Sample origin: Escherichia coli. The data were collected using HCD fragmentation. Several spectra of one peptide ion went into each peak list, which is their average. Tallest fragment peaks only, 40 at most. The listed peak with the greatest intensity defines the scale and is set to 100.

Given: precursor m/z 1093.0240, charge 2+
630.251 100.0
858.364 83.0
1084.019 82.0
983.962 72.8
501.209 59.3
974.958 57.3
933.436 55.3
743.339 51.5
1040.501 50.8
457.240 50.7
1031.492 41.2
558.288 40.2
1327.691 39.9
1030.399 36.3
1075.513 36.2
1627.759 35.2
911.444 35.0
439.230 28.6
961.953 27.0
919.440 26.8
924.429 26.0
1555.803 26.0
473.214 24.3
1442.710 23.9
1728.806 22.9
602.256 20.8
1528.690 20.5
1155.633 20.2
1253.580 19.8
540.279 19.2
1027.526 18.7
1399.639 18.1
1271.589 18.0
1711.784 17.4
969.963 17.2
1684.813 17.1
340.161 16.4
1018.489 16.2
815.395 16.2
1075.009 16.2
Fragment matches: 457.240 y4; 558.288 y5 +T; 1155.633 y10; 1327.691 y12 +GD; 1442.710 y13 +D; 1555.803 y14 +L; 911.444 y16++ +HE; 501.209 b4; 630.251 b5 +E; 743.339 b6 +L; 858.364 b7 +D; 1271.589 b11; 1399.639 b12 +Q; 1528.690 b13 +E; 1627.759 b14 +V; 1728.806 b15 +T; 933.436 b16++ +H; 983.962 b17++ +T; 1040.501 b18++ +L; 439.230 y4-H2O; 540.279 y5-H2O; 1253.580 b11-H2O; 1711.784 b15-NH3; 924.429 b16-H2O++; 974.958 b17-H2O++; 1031.492 b18-H2O++; 473.214 a4; 602.256 a5; 1084.019 precursor-H2O++; 340.161 int THT
Call: SFEHELDGDKIQEVTHTLS
Reliability: confident, 99%
Other candidates: none close
Molecular formula: C94H145N25O35; Backbone bonds with an ion: 14 of 18; From protein: Peptide antibiotic transporter SbmA (sbmA, P0AFY6); Position in protein: 388-406